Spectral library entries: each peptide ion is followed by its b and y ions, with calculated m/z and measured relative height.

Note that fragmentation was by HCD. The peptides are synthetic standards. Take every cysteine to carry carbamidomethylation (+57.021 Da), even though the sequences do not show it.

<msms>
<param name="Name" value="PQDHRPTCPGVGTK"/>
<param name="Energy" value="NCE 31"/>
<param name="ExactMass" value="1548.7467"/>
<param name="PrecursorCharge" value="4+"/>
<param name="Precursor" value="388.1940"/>
<mass_to_charge>147.113 226.119 248.160 279.666 305.182 317.656 331.484 341.146 404.250 416.707 461.272 496.722 558.325 573.759</mass_to_charge>
<h>0.523 0.116 0.170 0.173 0.682 0.068 0.107 0.154 0.257 0.131 0.289 1.000 0.245 0.418</h>
<annotation>"y1" "b2" "y2" "y6(2+)" "y3" "b5(2+)" "b8(3+)" "b3" "y4" "b7(2+)" "y5" "b8(2+)" "y6" "b10(2+)"</annotation>
</msms>

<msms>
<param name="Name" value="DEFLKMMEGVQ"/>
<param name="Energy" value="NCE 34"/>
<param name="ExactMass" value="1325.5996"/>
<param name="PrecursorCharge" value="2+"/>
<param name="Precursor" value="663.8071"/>
<mass_to_charge>147.076 245.077 246.145 303.166 392.145 432.209 468.238 505.229 563.249 633.324 764.365 822.385 895.405 935.469 1024.448 1081.469 1180.538</mass_to_charge>
<h>1.000 0.288 0.068 0.024 0.246 0.016 0.008 0.070 0.009 0.034 0.070 0.054 0.029 0.028 0.012 0.032 0.015</h>
<annotation>"y1" "b2" "y2" "y3" "b3" "y4" "y8(2+)" "b4" "y5" "b5" "b6" "y7" "b7" "y8" "b8" "b9" "b10"</annotation>
</msms>

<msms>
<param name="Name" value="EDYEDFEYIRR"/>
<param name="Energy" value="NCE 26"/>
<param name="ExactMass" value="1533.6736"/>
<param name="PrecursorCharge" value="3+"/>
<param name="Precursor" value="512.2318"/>
<mass_to_charge>175.119 222.656 245.077 304.187 368.709 408.140 442.243 499.756 564.278 607.367 645.809 703.323 736.410</mass_to_charge>
<h>0.026 0.005 0.050 0.065 0.088 0.025 0.384 1.000 0.947 0.006 0.547 0.136 0.004</h>
<annotation>"y1" "y3(2+)" "b2" "y4(2+)" "y5(2+)" "b3" "y6(2+)" "y7(2+)" "y8(2+)" "y4" "y9(2+)" "y10(2+)" "y5"</annotation>
</msms>

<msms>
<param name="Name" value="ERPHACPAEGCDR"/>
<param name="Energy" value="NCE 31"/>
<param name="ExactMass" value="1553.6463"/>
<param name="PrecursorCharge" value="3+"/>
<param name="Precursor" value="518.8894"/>
<mass_to_charge>175.119 260.635 286.151 296.154 376.169 402.669 424.695 460.214 482.684 507.198 520.263 524.735 591.300 635.259 636.241 707.278 713.309 751.330 804.331 919.420</mass_to_charge>
<h>0.116 0.167 0.041 0.205 0.750 0.650 0.043 0.091 0.093 0.298 0.274 0.108 0.276 0.058 0.427 0.228 0.173 0.270 1.000 0.044</h>
<annotation>"y1" "b4(2+)" "b2" "b5(2+)" "b6(2+)" "y7(2+)" "b7(2+)" "b8(2+)" "y8(2+)" "y4" "b4" "b9(2+)" "b5" "y11(2+)" "y5" "y6" "y12(2+)" "b6" "y7" "b8"</annotation>
</msms>

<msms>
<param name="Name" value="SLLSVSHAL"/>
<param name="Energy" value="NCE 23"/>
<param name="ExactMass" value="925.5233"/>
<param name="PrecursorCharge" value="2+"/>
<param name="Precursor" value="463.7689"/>
<mass_to_charge>132.102 201.123 203.139 263.653 314.207 340.198 362.703 363.711 398.222 401.239 420.253 427.230 526.298 613.330 724.399 726.414 795.436 839.499</mass_to_charge>
<h>0.018 0.745 0.015 0.004 0.139 0.051 0.005 0.200 0.005 0.039 0.013 0.153 0.174 0.797 0.007 1.000 0.019 0.006</h>
<annotation>"y1" "b2" "y2" "y5(2+)" "b3" "y3" "b7(2+)" "y7(2+)" "b8(2+)" "b4" "y8(2+)" "y4" "y5" "y6" "b7" "y7" "b8" "y8"</annotation>
</msms>

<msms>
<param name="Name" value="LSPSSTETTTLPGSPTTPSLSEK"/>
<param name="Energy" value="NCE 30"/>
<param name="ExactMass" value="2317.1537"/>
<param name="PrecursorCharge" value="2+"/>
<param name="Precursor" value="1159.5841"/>
<mass_to_charge>147.113 201.123 276.155 298.176 363.187 385.208 472.240 476.271 563.304 573.288 660.356 702.330 761.404 803.378 862.452 904.426 959.504 1005.474 1046.536 1059.526 1103.558 1118.558 1200.611 1313.695 1414.742 1515.790 1616.838 1745.880 1846.928</mass_to_charge>
<h>0.014 0.007 0.010 0.013 0.067 0.017 0.007 0.014 0.012 0.018 0.379 0.032 0.055 0.034 0.009 0.017 0.219 0.032 0.052 0.030 0.052 0.034 1.000 0.108 0.072 0.048 0.041 0.017 0.007</h>
<annotation>"y1" "b2" "y2" "b3" "y3" "b4" "b5" "y4" "y5" "b6" "y6" "b7" "y7" "b8" "y8" "b9" "y9" "b10" "y10" "y21(2+)" "y11" "b11" "y12" "y13" "y14" "y15" "y16" "y17" "y18"</annotation>
</msms>

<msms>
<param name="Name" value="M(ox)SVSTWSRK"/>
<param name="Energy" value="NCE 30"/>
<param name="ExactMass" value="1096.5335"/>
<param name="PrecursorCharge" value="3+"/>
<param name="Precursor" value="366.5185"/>
<mass_to_charge>147.113 195.627 235.075 288.666 303.214 334.143 339.190 382.706 390.246 432.240 475.756 576.325 677.373 764.405</mass_to_charge>
<h>0.078 0.030 0.077 0.325 0.068 0.086 0.255 0.616 1.000 0.045 0.047 0.951 0.268 0.470</h>
<annotation>"y1" "y3(2+)" "b2" "y4(2+)" "y2" "b3" "y5(2+)" "y6(2+)" "y3" "y7(2+)" "y8(2+)" "y4" "y5" "y6"</annotation>
</msms>

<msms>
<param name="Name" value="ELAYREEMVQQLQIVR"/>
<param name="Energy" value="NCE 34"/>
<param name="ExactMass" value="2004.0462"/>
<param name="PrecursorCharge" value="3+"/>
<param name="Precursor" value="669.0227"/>
<mass_to_charge>175.119 243.134 274.187 314.171 387.271 515.330 628.414 633.336 689.327 756.473 762.378 764.917 846.448 881.967 884.531 891.421 938.509 983.600 1022.461 1114.640 1121.530 1249.588</mass_to_charge>
<h>0.755 0.214 0.307 0.042 0.401 0.883 0.931 0.066 0.052 1.000 0.100 0.065 0.192 0.876 0.870 0.497 0.082 0.131 0.577 0.048 0.327 0.105</h>
<annotation>"y1" "b2" "y2" "b3" "y3" "y4" "y5" "b5" "b11(2+)" "y6" "b6" "y12(2+)" "y13(2+)" "y14(2+)" "y7" "b7" "y15(2+)" "y8" "b8" "y9" "b9" "b10"</annotation>
</msms>

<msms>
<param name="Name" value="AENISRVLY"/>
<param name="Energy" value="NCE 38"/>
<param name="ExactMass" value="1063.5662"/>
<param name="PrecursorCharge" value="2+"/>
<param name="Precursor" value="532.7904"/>
<mass_to_charge>182.081 201.087 295.165 315.130 336.177 428.214 550.335 637.367 671.347 750.451 770.416 864.494 883.500 993.536</mass_to_charge>
<h>0.277 0.544 0.082 0.250 0.072 0.018 0.095 0.970 0.338 0.369 0.219 1.000 0.078 0.061</h>
<annotation>"y1" "b2" "y2" "b3" "b6(2+)" "b4" "y4" "y5" "b6" "y6" "b7" "y7" "b8" "y8"</annotation>
</msms>

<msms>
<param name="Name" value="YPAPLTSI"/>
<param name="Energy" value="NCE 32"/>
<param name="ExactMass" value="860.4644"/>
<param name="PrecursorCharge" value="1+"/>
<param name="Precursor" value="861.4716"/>
<mass_to_charge>132.102 219.134 261.123 320.182 332.160 429.213 433.266 530.318 542.297 601.356 643.345 698.408 730.377</mass_to_charge>
<h>0.024 0.098 0.421 0.272 0.300 0.152 0.045 1.000 0.155 0.086 0.047 0.104 0.024</h>
<annotation>"y1" "y2" "b2" "y3" "b3" "b4" "y4" "y5" "b5" "y6" "b6" "y7" "b7"</annotation>
</msms>

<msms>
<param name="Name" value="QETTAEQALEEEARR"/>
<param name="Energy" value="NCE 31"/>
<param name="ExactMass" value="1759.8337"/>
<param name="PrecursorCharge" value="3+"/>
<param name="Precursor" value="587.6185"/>
<mass_to_charge>175.119 201.632 258.108 266.154 330.675 359.156 395.196 451.738 487.257 531.300 551.286 615.807 651.326 660.342 701.850 752.374 816.895</mass_to_charge>
<h>0.105 0.024 0.111 0.027 0.041 0.019 0.025 0.053 0.155 0.036 0.295 0.757 1.000 0.039 0.614 0.933 0.124</h>
<annotation>"y1" "y3(2+)" "b2" "y4(2+)" "y5(2+)" "b3" "y6(2+)" "y7(2+)" "y8(2+)" "y4" "y9(2+)" "y10(2+)" "y11(2+)" "y5" "y12(2+)" "y13(2+)" "y14(2+)"</annotation>
</msms>

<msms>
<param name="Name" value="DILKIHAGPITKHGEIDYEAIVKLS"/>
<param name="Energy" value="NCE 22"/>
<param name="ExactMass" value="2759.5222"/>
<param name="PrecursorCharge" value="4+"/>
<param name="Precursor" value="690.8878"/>
<mass_to_charge>106.050 219.134 229.118 315.713 342.202 347.229 424.753 446.297 461.766 475.617 537.639 559.381 575.333 580.345 613.676 630.419 638.351 657.358 668.030 668.853 681.037 711.044 734.723 759.461 764.418 772.418 805.441 844.811 848.139 885.834 957.023 1101.581 1158.123</mass_to_charge>
<h>0.213 0.440 0.151 0.078 0.065 0.161 0.097 0.326 0.058 0.071 0.066 0.161 0.228 0.071 0.364 0.417 0.585 0.130 0.301 0.078 0.130 1.000 0.689 0.084 0.114 0.478 0.361 0.238 0.177 0.147 0.085 0.131 0.116</h>
<annotation>"y1" "y2" "b2" "y6(2+)" "b3" "y3" "b8(2+)" "y4" "y8(2+)" "b13(3+)" "b15(3+)" "y5" "b16(3+)" "b11(2+)" "b17(3+)" "y6" "y17(3+)" "y18(3+)" "b18(3+)" "y12(2+)" "y19(3+)" "b19(3+)" "b20(3+)" "y7" "y21(3+)" "b21(3+)" "b22(3+)" "y23(3+)" "b23(3+)" "b24(3+)" "y17(2+)" "b20(2+)" "b21(2+)"</annotation>
</msms>

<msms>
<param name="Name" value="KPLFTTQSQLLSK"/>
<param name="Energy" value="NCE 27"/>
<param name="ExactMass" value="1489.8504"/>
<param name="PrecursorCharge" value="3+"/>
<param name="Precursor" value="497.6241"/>
<mass_to_charge>147.113 226.155 234.145 294.181 294.689 338.205 339.239 347.229 402.235 408.734 452.250 452.759 460.313 486.307 516.280 587.355 588.372 675.404 688.403 803.462 816.461 904.510</mass_to_charge>
<h>0.195 0.086 0.370 0.048 0.038 0.078 0.138 0.257 0.080 0.051 0.113 0.068 0.320 0.298 0.048 0.397 0.280 1.000 0.291 0.287 0.108 0.062</h>
<annotation>"y1" "b2" "y2" "b5(2+)" "y5(2+)" "y6(2+)" "b3" "y3" "y7(2+)" "b7(2+)" "b8(2+)" "y8(2+)" "y4" "b4" "b9(2+)" "b5" "y5" "y6" "b6" "y7" "b7" "y8"</annotation>
</msms>